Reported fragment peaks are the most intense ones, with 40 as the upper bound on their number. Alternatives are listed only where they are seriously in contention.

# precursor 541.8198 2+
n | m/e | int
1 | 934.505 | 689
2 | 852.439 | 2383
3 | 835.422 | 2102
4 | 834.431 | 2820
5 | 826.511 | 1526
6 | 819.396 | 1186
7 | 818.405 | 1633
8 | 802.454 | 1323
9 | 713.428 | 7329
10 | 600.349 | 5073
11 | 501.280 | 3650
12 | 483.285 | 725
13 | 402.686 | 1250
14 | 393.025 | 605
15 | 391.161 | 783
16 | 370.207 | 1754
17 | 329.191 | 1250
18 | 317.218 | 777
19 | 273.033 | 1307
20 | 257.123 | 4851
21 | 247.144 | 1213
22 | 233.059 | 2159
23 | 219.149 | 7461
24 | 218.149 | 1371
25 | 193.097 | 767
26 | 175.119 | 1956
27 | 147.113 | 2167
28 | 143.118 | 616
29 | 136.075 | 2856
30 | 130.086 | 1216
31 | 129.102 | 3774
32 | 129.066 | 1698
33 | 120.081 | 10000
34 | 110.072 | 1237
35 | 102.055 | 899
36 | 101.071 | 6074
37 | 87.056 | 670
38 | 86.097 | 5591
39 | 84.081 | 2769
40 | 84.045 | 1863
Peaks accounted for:
84.045	imm. Q-17
86.097	imm. L/I
101.071	a2
129.066	b2
175.119	y1
257.123	b3
329.191	y3
370.207	b4
483.285	b5
501.280	y5
600.349	y6
713.428	y7
826.511	y8
Putative IDs:
- GAQIIVATPGR - very high, 99%
Modifications: none
Calculated mass: 1081.6244 Da
Backbone bonds with an ion: 7 of 10
Order taken from the database: G1-A2, A7-T8, P9-G10

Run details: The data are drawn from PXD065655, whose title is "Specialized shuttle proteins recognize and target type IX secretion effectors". Derived from Flavobacterium johnsoniae. Recorded for this sample: strain: CJ1827 (streptomycin-resistant derivative of ATCC 17061); material: cell lysate; medium: Casitone Yeast Extract (CYE); extract: anti-GFP co-immunoprecipitation after DSSO cross-linking. Proteins were proteolysed with trypsin. The peptides were measured on Q Exactive Plus. Multiply charged fragments may be listed at their singly charged m/z, since the data were charge-deconvoluted.